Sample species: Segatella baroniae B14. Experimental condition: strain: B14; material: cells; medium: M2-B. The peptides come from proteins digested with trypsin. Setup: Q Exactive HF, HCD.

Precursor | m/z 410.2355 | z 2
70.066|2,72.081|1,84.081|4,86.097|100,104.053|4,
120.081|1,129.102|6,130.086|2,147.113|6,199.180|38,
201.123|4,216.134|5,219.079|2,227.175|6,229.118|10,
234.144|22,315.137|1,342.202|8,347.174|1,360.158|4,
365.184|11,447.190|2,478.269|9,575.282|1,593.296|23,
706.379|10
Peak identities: immonium K-NH3 = 84.081, immonium L/I = 86.097, immonium M = 104.053, y1-H2O = 129.102, y1-NH3 = 130.086, y1 = 147.113, a2 = 199.180, LD-CO internal = 201.123, y2-H2O = 216.134, MS internal = 219.079, b2 = 227.175, LD internal = 229.118, y2 = 234.144, b3 = 342.202, y3-H2O = 347.174, DLM internal = 360.158, y3 = 365.184, DLMS internal = 447.190, y4 = 478.269, y5-H2O = 575.282, y5 = 593.296, y6 = 706.379
Peptide candidates:
  LLDLMSK [almost certain, 99%]
Modified residues: none
Calculated mass: 818.4572 Da
Precursor error: -0.9 ppm
Organism: Segatella baroniae
Neutral mass: 818.456 Da
Residues the ladder does not order: none